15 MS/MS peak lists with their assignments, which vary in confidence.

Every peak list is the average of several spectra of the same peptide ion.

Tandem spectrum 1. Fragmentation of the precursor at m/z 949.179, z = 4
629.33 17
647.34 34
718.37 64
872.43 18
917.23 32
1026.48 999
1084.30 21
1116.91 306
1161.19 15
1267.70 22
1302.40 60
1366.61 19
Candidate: ADMEAEAPTFQALEDFSAELIDSGHHAS(+79.97)PEIEKK
Certainty: tentative
Alternative assignments: ADMEAEAPTFQALEDFSAELIDS(+79.97)GHHASPEIEKK (doubtful); ADMEAEAPTFQALEDFS(+79.97)AELIDSGHHASPEIEKK (doubtful)
Localization is not certain.
Labelled peaks (first sequence): 1302.40 is y23²⁺; 1026.48 is y27³⁺; 1116.91 is y30³⁺; 647.34 is b6; 718.37 is b7

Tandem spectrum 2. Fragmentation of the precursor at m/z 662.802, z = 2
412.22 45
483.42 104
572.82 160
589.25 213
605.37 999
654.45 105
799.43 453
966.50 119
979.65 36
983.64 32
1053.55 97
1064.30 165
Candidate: MLS(+79.97)NPINVDNK
Certainty: fairly confident
Mods: phosphorylation on S3
Formula: C52H90N15O21PS
Labelled peaks: 589.25 is y5; 799.43 is y7; 412.22 is b3; 1064.30 is b9; 605.37 is b5-H2O; 966.50 is b9-H3PO4

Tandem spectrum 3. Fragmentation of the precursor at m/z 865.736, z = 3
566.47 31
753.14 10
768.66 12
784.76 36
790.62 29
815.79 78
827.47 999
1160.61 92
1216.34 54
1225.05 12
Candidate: ENTLQNES(+79.97)PKKDDELRENDLK
Certainty: tentative
Alternative assignments: ENT(+79.97)LQNESPKKDDELRENDLK (doubtful)
Localization is not certain.
Labelled peaks (first sequence): 566.47 is y9²⁺; 790.62 is b13²⁺

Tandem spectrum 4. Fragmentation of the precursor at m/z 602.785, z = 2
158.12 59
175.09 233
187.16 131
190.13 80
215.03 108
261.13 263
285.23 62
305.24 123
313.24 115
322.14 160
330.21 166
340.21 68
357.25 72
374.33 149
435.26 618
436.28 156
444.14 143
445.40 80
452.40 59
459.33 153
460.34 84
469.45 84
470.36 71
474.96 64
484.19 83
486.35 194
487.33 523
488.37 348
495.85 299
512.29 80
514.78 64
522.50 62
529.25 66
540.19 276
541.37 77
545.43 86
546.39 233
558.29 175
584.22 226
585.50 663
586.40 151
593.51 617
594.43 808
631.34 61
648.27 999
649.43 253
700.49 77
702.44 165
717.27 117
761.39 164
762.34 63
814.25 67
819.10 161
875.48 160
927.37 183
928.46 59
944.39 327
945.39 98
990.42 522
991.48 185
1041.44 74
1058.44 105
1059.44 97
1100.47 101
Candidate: DVDNIC(+57.02)NINK
Certainty: confident
Mods: carbamidomethylation on C6
Formula: C48H81N15O19S
Labelled peaks: 261.13 is y2; 374.33 is y3; 648.27 is y5; 761.39 is y6; 875.48 is y7; 990.42 is y8; 495.85 is y8²⁺; 545.43 is y9²⁺; 215.03 is b2; 330.21 is b3; 444.14 is b4; 717.27 is b6; 944.39 is b8; 1058.44 is b9; 357.25 is y3-NH3; 631.34 is y5-NH3; 540.19 is b5-NH3; 814.25 is b7-NH3; 927.37 is b8-NH3; 1041.44 is b9-NH3; 187.16 is a2; 529.25 is a5; 593.51 is precursor-H2O²⁺; 541.37 is b5-NH3 13C; 649.43 is y5 13C; 762.34 is y6 13C; 928.46 is b8-NH3 13C; 945.39 is b8 13C; 991.48 is y8 13C

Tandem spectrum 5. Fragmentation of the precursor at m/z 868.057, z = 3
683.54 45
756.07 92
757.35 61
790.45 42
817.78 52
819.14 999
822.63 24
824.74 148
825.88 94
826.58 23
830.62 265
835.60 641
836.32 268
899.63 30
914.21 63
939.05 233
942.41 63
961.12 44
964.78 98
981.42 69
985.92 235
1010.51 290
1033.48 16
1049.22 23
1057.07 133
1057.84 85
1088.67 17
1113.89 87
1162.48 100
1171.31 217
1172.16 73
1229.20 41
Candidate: FNNNSTELATKDT(+79.97)QQFINGHDK
Certainty: tentative
Alternative assignments: FNNNSTELAT(+79.97)KDTQQFINGHDK (doubtful); FNNNST(+79.97)ELATKDTQQFINGHDK (doubtful); FNNNS(+79.97)TELATKDTQQFINGHDK (doubtful)
Localization is not certain.
Species: Plasmodium falciparum
Labelled peaks (first sequence): 830.62 is y7; 756.07 is y12²⁺; 1057.07 is y18²⁺; 1113.89 is y19²⁺; 819.14 is y21³⁺; 757.35 is y13-H3PO4²⁺; 914.21 is y16-H3PO4²⁺; 964.78 is y17-H3PO4²⁺; 790.45 is b7-NH3; 1171.31 is y20²⁺ or b20²⁺; 835.60 is precursor-H3PO4³⁺

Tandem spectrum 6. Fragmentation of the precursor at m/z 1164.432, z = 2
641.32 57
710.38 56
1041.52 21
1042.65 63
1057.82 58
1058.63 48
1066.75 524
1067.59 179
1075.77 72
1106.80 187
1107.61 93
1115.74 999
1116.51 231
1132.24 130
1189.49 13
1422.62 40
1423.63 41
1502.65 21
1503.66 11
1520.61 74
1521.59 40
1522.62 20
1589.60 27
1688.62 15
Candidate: SYKFDS(+79.97)PPHS(+79.97)C(+57.02)DEEDNIK
Certainty: fairly confident
Mods: phosphorylation on S6, phosphorylation on S10 and carbamidomethylation on C11
Formula: C92H136N24O41P2S
Labelled peaks: 1189.49 is y9; 1423.63 is y11; 1520.61 is y12; 641.32 is b5; 1422.62 is y12-H3PO4; 1502.65 is y12-H2O; 1589.60 is y13-H3PO4; 710.38 is b6-H3PO4; 1041.52 is b9-H3PO4; 1042.65 is b17-H3PO4²⁺; 1115.74 is precursor-H3PO4²⁺; 1521.59 is y12 13C

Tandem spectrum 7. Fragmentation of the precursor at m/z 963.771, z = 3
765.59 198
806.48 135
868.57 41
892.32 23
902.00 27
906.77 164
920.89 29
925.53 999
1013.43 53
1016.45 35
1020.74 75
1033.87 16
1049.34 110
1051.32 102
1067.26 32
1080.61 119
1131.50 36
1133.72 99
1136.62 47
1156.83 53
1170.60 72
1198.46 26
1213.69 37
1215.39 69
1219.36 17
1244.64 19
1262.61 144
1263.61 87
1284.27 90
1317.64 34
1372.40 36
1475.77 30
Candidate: GS(+79.97)KKNSNTVDSSENVEEVVDNLTSEK
Certainty: doubtful
Alternative assignments: GSKKNS(+79.97)NTVDSSENVEEVVDNLTSEK (doubtful); GSKKNSNT(+79.97)VDSSENVEEVVDNLTSEK (doubtful); GSKKNSNTVDS(+79.97)SENVEEVVDNLTSEK (doubtful)
Localization is not certain.
Labelled peaks (first sequence): 806.48 is y7; 1133.72 is y10; 1262.61 is y11; 1475.77 is y13; 1198.46 is b11; 1213.69 is b22²⁺; 1372.40 is b25²⁺; 1013.43 is b10-H3PO4; 765.59 is b15-H3PO4²⁺; 1051.32 is b20-H3PO4²⁺; 1215.39 is b23-H3PO4²⁺; 1170.60 is a11; 1263.61 is y11 13C

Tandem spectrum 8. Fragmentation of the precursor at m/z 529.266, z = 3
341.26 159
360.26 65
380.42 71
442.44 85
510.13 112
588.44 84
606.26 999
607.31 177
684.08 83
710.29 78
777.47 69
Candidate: S(+79.97)NSKVITGLTETQK
Certainty: doubtful
Alternative assignments: SNS(+79.97)KVITGLTETQK (doubtful); SNSKVIT(+79.97)GLTETQK (doubtful)
Localization is not certain.
Species: Plasmodium falciparum
Labelled peaks (first sequence): 606.26 is y5; 360.26 is y6²⁺; 710.29 is y13²⁺; 588.44 is y5-H2O; 341.26 is a3

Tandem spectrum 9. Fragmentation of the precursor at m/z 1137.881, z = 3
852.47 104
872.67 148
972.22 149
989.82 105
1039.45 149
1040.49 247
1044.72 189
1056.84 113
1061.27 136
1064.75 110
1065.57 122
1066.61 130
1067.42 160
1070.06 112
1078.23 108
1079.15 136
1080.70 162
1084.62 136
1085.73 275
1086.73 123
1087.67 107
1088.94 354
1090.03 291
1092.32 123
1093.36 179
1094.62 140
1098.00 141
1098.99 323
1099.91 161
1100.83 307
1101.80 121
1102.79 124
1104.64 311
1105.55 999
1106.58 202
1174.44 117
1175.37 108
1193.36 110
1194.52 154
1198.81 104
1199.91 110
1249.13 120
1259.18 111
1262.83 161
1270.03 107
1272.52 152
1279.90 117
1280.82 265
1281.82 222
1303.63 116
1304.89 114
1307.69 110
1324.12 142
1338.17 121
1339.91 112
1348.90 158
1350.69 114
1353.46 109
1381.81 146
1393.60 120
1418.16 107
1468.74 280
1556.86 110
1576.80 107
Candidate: TNLHIAGC(+57.02)KDDIEQFISYLQNVNFNSENK
Certainty: fairly confident
Mods: carbamidomethylation on C8
Formula: C148H227N41O50S
Labelled peaks: 852.47 is y7; 1065.57 is y9; 1193.36 is y10; 1556.86 is y13; 1353.46 is y22²⁺; 1381.81 is y23²⁺; 1104.64 is y28³⁺; 972.22 is b17²⁺; 1280.82 is b22²⁺

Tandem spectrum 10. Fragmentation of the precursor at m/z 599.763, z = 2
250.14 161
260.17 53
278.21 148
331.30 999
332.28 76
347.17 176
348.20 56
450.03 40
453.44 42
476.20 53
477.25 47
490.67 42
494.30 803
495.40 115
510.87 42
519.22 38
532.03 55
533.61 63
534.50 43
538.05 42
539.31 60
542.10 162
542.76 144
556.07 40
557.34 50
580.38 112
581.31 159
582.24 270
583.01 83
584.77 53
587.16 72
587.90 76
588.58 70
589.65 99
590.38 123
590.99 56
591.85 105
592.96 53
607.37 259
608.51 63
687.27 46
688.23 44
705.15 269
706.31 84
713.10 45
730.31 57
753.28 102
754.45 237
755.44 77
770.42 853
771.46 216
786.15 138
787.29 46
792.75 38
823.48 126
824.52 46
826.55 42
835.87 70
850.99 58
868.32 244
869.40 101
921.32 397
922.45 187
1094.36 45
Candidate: NYS(+79.97)FLYPSK
Certainty: confident
Mods: phosphorylation on S3
Formula: C54H76N11O18P
Labelled peaks: 331.30 is y3; 494.30 is y4; 754.45 is y6; 921.32 is y7; 542.76 is y8²⁺; 278.21 is b2; 705.15 is b5; 868.32 is b6; 476.20 is y4-H2O; 590.38 is y5-NH3; 823.48 is y7-H3PO4; 260.17 is b2-H2O; 347.17 is b3-H3PO4; 687.27 is b5-H2O; 770.42 is b6-H3PO4; 250.14 is a2; 607.37 is y5 or b5-H3PO4; 495.40 is y4 13C; 706.31 is b5 13C; 755.44 is y6 13C; 771.46 is b6-H3PO4 13C; 824.52 is y7-H3PO4 13C; 869.40 is b6 13C; 922.45 is y7 13C

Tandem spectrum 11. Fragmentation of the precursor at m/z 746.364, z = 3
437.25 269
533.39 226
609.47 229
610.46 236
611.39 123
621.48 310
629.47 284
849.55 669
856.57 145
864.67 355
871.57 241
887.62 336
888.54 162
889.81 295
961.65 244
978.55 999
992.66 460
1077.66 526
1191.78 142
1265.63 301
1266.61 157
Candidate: GEC(+57.02)INLISC(+57.02)IVEDNSSSLVK
Certainty: fairly confident
Mods: carbamidomethylation on C3 and carbamidomethylation on C9
Formula: C92H157N25O35S2
Labelled peaks: 533.39 is y5; 849.55 is y8; 978.55 is y9; 1077.66 is y10; 889.81 is y16²⁺; 621.48 is b11-H2O²⁺; 887.62 is b8 or b16-H2O²⁺

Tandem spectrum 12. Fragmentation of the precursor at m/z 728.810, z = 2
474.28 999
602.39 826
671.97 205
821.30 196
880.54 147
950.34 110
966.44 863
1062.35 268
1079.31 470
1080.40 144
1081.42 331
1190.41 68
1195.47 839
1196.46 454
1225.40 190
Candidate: NM(+15.99)NDSNYQIEGR
Certainty: confident
Mods: oxidation on M2
Formula: C57H89N19O24S
Labelled peaks: 474.28 is y4; 602.39 is y5; 966.44 is y8; 1081.42 is y9; 1195.47 is y10; 671.97 is y11²⁺; 1225.40 is b10; 1196.46 is y10 13C

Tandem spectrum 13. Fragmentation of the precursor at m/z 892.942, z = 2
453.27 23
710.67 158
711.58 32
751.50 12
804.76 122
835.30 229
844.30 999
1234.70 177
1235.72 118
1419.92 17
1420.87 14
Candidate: T(+79.97)PSGKPIQTMYVLNR
Certainty: tentative
Alternative assignments: TPS(+79.97)GKPIQTMYVLNR (doubtful)
Localization is not certain.
Labelled peaks (first sequence): 1234.70 is y10; 1419.92 is y12; 710.67 is y12²⁺; 453.27 is b5-H3PO4; 844.30 is precursor-H3PO4²⁺; 1235.72 is y10 13C; 1420.87 is y12 13C

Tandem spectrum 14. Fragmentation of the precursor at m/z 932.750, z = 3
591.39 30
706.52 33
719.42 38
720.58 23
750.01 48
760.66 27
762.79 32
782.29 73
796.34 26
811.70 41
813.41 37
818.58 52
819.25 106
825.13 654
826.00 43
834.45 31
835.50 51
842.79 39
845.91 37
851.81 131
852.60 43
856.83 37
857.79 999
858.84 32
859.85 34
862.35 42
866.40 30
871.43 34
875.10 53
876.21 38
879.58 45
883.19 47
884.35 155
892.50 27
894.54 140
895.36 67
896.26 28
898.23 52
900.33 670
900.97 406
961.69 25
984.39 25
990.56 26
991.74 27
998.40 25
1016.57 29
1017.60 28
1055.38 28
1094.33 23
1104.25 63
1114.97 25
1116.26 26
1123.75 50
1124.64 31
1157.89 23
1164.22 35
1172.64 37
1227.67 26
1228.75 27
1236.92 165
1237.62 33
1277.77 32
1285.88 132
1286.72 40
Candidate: ILPEHNIDQDTNYEES(+79.97)VKNENSK
Certainty: tentative
Alternative assignments: ILPEHNIDQDTNY(+79.97)EESVKNENSK (doubtful); ILPEHNIDQDT(+79.97)NYEESVKNENSK (doubtful); ILPEHNIDQDTNYEESVKNENS(+79.97)K (doubtful)
Localization is not certain.
Labelled peaks (first sequence): 591.39 is y5; 719.42 is y6; 818.58 is y7; 825.13 is y20³⁺; 1285.88 is y21²⁺; 857.79 is y21³⁺; 1016.57 is y9-H3PO4; 819.25 is y20-H2O³⁺; 884.35 is b22³⁺ or y15-H3PO4²⁺; 1236.92 is y20²⁺ or y21-H3PO4²⁺; 900.33 is precursor-H3PO4³⁺; 720.58 is y6 13C

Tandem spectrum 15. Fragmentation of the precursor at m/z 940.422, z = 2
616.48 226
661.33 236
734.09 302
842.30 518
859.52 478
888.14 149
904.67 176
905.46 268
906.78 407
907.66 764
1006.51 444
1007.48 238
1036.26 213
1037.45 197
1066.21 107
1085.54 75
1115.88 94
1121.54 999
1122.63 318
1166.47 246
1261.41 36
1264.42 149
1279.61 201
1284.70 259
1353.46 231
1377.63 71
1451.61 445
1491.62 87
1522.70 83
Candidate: DLSLS(+79.97)YDFNELNEIK
Certainty: leaning
Alternative assignments: DLS(+79.97)LSYDFNELNEIK (doubtful)
Localization is not certain.
Labelled peaks (first sequence): 616.48 is y5; 859.52 is y7; 1006.51 is y8; 1121.54 is y9; 1284.70 is y10; 1451.61 is y11; 1264.42 is b10; 1377.63 is b11; 1491.62 is b12; 734.09 is y12-H3PO4²⁺; 661.33 is b6-H3PO4; 1166.47 is b10-H3PO4; 1279.61 is b11-H3PO4; 1522.70 is b13-H3PO4; 1007.48 is y8 13C; 1122.63 is y9 13C

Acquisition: The sample analysed here came from Plasmodium falciparum. Fragmentation: CID. Fragments were measured at unit resolution, so match them within 0.5 m/z.